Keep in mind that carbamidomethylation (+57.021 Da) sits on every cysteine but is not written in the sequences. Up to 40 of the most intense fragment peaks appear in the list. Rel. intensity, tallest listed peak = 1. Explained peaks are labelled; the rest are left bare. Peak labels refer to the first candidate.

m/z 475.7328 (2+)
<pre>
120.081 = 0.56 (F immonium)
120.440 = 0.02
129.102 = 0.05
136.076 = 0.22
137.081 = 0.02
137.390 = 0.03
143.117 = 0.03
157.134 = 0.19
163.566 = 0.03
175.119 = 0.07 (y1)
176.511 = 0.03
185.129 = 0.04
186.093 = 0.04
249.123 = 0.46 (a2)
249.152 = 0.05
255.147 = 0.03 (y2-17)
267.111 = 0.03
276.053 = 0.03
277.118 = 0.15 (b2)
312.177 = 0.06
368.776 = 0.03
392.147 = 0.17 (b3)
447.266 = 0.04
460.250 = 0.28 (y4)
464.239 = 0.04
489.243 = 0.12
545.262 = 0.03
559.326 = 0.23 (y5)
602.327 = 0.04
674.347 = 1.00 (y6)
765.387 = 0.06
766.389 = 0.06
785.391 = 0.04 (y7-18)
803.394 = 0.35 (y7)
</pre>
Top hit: FEDVTSPR
Posterior probability: 99%
Modifications: none | Precursor error: +0.6 ppm

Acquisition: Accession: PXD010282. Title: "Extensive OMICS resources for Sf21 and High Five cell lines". Organisms in this study: Spodoptera frugiperda and Trichoplusia ni. The digestion used trypsin. Peaks come from MaxQuant's processed lists, in which most multiply charged fragments are given as 1+.